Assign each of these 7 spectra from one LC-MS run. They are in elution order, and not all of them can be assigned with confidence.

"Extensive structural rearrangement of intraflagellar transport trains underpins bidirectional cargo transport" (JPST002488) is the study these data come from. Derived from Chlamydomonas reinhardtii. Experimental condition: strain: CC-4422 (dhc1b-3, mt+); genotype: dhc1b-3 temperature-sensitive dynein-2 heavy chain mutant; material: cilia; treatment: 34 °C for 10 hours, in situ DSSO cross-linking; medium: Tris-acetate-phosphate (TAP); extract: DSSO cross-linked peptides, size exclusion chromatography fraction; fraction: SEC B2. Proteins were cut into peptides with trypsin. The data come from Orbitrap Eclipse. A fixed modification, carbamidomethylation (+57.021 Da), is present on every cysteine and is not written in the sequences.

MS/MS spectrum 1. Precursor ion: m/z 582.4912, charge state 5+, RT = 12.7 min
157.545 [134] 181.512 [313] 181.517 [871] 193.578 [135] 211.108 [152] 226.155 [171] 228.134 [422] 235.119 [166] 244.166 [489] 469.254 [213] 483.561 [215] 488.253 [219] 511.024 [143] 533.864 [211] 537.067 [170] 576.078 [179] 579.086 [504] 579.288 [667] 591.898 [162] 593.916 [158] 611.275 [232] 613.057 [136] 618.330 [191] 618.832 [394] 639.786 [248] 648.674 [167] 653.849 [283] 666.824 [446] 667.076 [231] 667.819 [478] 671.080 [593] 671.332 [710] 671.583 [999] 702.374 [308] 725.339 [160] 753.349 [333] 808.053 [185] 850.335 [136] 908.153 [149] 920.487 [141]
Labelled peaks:
579.288  prec-NH3^5 iso1
579.086  prec-NH3^5
244.166  y2
667.819  b13^2
228.134  b2
753.349  b15^2
702.374  y12^2
653.849  y11^2
488.253  y8^2
483.561  b14^3
469.254  int(AFLH)
618.330  y10^2
226.155  y2-H2O
537.067  y25^5
211.108  b2-NH3
What it could be:
- VQPHATM[+15.9949]GRPDGANGPAFLHAHEKEPK, probability 90%
Formula: C126H194N40O38S | Theoretical neutral mass: 2907.4198 Da | Precursor mass error: -0.1 ppm | Source protein: Uncharacterized protein (CHLRE_09g393954v5, A8J098)

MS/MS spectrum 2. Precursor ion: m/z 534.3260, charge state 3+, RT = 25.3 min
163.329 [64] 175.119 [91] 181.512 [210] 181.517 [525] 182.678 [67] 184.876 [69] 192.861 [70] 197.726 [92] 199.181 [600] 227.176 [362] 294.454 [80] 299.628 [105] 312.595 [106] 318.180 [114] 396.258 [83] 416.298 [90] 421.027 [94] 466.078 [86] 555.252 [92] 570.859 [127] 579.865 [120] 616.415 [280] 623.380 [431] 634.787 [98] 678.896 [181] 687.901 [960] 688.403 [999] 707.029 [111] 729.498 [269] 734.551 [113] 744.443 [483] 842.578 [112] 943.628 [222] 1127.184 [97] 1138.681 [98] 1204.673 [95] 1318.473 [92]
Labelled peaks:
688.403  y12^2 iso1
687.901  y12^2
199.181  a2
744.443  y13^2
623.380  y11^2
227.176  b2
616.415  y5
729.498  y6
943.628  y8
678.896  y12-H2O^2
570.859  y10-H2O^2
579.865  y10^2
842.578  y7
175.119  y1
416.298  y3
What it could be:
- ILESSQTLLTVLKR, probability 99%
Formula: C71H129N19O22 | Theoretical neutral mass: 1599.9560 Da | Precursor mass error: +0.1 ppm | Source protein: Microtubule nucleation factor SSNA1 (SSNA1, Q9XF62)

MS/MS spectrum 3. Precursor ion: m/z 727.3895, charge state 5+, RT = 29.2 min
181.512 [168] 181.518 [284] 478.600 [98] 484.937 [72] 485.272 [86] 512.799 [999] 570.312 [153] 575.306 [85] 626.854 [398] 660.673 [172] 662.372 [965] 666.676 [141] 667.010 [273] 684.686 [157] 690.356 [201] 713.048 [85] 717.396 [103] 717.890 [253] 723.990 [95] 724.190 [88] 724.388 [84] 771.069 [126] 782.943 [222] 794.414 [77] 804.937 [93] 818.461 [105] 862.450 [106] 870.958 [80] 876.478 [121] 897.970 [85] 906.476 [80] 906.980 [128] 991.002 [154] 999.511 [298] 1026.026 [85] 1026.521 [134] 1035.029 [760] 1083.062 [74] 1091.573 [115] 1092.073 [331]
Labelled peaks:
512.799  y9^2
662.372  y12^2
1035.029  b19^2
626.854  y11^2
999.511  b18^2
667.010  b18^3 iso1
717.890  y13-NH3^2
782.943  y14^2
690.356  b19^3
991.002  b18-NH3^2
570.312  y10^2
666.676  b18^3
1026.521  b19-NH3^2
906.980  b16^2 iso1
1091.573  b20^2
862.450  b15-NH3^2
818.461  y15^2
717.396  y13-H2O^2
723.990  prec-NH3^5
804.937  b14-NH3^2
724.190  prec-NH3^5 iso1
897.970  b16-NH3^2
1026.026  b19-H2O^2
724.388  prec-NH3^5 iso2
870.958  b15^2
906.476  b16^2
794.414  b22^3
1083.062  b20-NH3^2
What it could be:
- QTILNLRDHHGVQLDAADAIQAIDPAERVPVTR, probability 90%
Formula: C156H258N50O50 | Theoretical neutral mass: 3631.9183 Da | Precursor mass error: -2.0 ppm | Source protein: Flagellar radial spoke protein 1 (RSP1, Q27YU0)

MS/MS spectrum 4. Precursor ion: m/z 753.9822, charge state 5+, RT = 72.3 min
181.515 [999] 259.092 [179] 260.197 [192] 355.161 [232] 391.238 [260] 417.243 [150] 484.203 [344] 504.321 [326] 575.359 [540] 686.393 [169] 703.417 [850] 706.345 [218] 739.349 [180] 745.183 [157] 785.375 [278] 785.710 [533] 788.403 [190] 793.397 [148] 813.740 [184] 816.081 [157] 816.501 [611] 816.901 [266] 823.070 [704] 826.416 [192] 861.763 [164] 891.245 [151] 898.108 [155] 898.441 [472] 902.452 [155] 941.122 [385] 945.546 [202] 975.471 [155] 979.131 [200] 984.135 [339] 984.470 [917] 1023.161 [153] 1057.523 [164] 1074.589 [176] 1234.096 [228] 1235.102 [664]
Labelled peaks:
984.470  b26^3 iso1
703.417  y6
823.070  b22^3
816.501  y7
575.359  y5
785.710  b21^3 iso1
898.441  b24^3 iso1
941.122  b25^3
484.203  int(PQEE)
984.135  b26^3
504.321  y4
785.375  b21^3
391.238  y3
355.161  int(PQE)
1234.096  b22^2
945.546  y8
260.197  y2
259.092  int(EE)
1074.589  y9
686.393  y6-NH3
898.108  b24^3
What it could be:
- AMMHGVETMVRTEVETMLLHGLPQEELQALMLK, probability 90%
Formula: C162H273N43O49S5 | Theoretical neutral mass: 3764.8796 Da | Precursor mass error: -1.3 ppm

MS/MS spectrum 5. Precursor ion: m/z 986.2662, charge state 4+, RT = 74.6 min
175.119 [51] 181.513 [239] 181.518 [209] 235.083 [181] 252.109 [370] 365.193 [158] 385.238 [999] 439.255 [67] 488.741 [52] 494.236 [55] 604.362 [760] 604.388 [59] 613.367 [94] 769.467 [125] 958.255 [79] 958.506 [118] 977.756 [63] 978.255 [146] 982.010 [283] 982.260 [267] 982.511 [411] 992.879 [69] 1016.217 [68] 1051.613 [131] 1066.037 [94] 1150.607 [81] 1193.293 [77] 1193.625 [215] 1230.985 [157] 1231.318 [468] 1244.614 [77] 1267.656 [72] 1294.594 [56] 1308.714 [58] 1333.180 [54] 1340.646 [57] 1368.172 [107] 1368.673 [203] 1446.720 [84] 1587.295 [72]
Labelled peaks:
385.238  y6^2
604.362  y10^2
1231.318  y31^3 iso1
982.511  prec-NH3^4 iso2
252.109  b2
982.010  prec-NH3^4
982.260  prec-NH3^4 iso1
1193.625  y30^3 iso1
1368.673  b23^2 iso1
235.083  b2-NH3
365.193  b3
1230.985  y31^3
769.467  y6
1368.172  b23^2
1193.293  y30^3
1587.295  b27^2
1016.217  y26^3
439.255  int(LDPL)
494.236  b4
175.119  y1
What it could be:
- NHLEECLAFGRPLLIENIEEELDPLLDPVLERR, probability 90%
Formula: C174H281N47O55S | Theoretical neutral mass: 3941.0357 Da | Precursor mass error: +0.0 ppm

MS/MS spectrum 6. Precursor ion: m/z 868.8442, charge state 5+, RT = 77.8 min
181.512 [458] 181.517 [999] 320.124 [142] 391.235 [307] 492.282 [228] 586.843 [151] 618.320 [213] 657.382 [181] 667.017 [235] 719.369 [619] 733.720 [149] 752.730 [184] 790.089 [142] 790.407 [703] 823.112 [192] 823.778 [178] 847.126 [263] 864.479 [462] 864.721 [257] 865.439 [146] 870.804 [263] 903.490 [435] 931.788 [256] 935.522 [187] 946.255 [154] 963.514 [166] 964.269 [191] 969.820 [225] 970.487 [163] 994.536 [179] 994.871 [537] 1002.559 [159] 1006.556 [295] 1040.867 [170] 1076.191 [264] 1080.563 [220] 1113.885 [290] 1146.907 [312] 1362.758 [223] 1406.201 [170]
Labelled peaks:
790.407  y8
719.369  y7
994.871  y27^3 iso1
903.490  y9
618.320  y6
994.536  y27^3
1002.559  y10
865.439  prec-NH3^5
320.124  b3
What it could be:
- GFDPLTAEDIADNVLYACTRPEHVQIADILVLATNQASAK, probability 60%
Likely also present: FREIADKVGALLMVDMAHISGLVAAGTLTTPFK, charge 4, m/z 868.97; its peaks: y3 391.235, y4 492.282, y8 864.479, y9 935.522, y10 1006.556, y14 1362.758

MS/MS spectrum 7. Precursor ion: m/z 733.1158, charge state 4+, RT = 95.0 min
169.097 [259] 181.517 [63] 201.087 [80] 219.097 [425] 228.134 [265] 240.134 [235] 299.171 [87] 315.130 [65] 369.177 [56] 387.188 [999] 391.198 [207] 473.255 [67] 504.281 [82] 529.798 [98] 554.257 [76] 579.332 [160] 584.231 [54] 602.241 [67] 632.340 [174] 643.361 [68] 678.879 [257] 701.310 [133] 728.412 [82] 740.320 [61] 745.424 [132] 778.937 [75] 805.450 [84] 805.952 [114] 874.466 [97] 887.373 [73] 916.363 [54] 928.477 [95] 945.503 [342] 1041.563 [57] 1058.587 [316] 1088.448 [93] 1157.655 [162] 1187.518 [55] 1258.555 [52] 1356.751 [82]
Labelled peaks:
387.188  y4
219.097  y2
945.503  b8
1058.587  b9
228.134  b2
169.097  int(PA)
240.134  int(PAA)
391.198  b3
632.340  b5
1157.655  b10
701.310  y8
745.424  b6
874.466  b7
928.477  b8-NH3
299.171  int(VQA)
504.281  b4
1356.751  b12
201.087  y2-H2O
887.373  y10
315.130  int(ADQ)
1041.563  b9-NH3
369.177  y4-H2O
What it could be:
- INYLQLEALVQAVTAADQTGEGGAEPAAE, probability 99%
Formula: C126H201N33O47 | Theoretical neutral mass: 2928.4353 Da | Precursor mass error: -0.4 ppm | Source protein: Uncharacterized protein (CHLRE_03g200700v5, A0A2K3DZF0)